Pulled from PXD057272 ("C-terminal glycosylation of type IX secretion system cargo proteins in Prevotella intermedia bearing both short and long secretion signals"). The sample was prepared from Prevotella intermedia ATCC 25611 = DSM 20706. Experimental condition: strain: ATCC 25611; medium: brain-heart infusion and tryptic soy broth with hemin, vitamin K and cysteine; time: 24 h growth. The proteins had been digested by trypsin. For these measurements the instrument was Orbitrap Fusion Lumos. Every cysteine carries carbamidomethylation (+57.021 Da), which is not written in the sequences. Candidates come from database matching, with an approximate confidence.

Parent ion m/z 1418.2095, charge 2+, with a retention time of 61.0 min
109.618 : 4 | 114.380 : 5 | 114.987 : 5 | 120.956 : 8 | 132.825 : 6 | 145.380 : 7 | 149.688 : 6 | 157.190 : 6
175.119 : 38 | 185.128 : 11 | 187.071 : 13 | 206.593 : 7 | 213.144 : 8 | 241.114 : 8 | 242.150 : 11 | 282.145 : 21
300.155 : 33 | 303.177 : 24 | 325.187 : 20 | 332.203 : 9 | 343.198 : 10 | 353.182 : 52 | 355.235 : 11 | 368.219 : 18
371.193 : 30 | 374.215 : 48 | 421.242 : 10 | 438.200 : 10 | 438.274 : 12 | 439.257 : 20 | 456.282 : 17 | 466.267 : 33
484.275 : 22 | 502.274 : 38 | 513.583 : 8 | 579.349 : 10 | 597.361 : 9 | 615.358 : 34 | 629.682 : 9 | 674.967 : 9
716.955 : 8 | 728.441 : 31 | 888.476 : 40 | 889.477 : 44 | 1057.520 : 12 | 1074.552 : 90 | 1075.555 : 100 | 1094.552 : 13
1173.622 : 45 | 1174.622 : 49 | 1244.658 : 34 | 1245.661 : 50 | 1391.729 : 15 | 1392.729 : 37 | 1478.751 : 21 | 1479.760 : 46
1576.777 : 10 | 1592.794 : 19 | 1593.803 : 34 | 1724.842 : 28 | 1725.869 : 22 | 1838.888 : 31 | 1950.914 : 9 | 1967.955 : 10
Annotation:
175.119,y(1)
303.177,y(2)
374.215,y(3)
502.274,y(4)
615.358,y(5)
728.441,y(6)
888.476,y(7)
1074.552,y(8)
1173.622,y(9)
1244.658,y(10)
1391.729,y(11)
1478.751,y(12)
1592.794,y(13)
187.071,b(2)
300.155,b(3)
371.193,b(4)
484.275,b(5)
597.361,b(6)
1057.520,y(8)-17
282.145,b(3)-18
353.182,b(4)-18
466.267,b(5)-18
579.349,b(6)-18
1094.552,b(11)-17
343.198,a(4)
456.282,a(5)
185.128,internal-LA
242.150,internal-LQ
355.235,internal-LLQ
889.477,y(7) M+1
1075.555,y(8) M+1
1174.622,y(9) M+1
1245.661,y(10) M+1
1392.729,y(11) M+1
1479.760,y(12) M+1
1593.803,y(13) M+1
Likeliest peptide: EGLALLNGTQNMNSFAVWCLLQAQR with an M+1 precursor
Confidence in the match: 90%
Modified residues: only the fixed ones
Elemental formula: C123H196N36O37S2
Calculated mass: 2833.4004 Da
Matched intensity: 78%
Bond coverage: 18 of 24
Precursor neutral mass: 2834.404 Da (M+1 peak)